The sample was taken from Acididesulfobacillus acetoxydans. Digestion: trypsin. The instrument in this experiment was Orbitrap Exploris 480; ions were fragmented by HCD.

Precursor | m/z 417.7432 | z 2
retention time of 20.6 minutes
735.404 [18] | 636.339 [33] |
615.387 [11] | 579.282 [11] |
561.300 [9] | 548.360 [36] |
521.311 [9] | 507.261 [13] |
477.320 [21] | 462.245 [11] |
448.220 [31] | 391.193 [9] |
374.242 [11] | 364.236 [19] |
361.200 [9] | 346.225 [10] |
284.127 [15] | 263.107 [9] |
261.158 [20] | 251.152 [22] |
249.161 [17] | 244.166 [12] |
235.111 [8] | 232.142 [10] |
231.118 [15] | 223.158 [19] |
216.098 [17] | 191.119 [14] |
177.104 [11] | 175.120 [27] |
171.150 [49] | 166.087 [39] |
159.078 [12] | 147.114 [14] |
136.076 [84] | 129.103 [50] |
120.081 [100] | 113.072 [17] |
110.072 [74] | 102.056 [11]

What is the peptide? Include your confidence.
VVDFLNK
ID confidence: 0.99
Alternatives: none close

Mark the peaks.
147.114 = y1+; 261.158 = y2+; 374.242 = y3+; 521.311 = y4+; 636.339 = y5+; 735.404 = y6+; 129.103 = y1-H2O+; 171.150 = a2+; 120.081 = immonium F

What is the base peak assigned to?
Ion: immonium F. m/z: 120.081. Corresponds to the immonium ion of phenylalanine.

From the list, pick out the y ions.
y1, y2, y3, y4, y5 and y6.

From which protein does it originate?
DUF4264 domain-containing protein (DEACI_1937, A0A8S0VWV7), residues 34 to 40.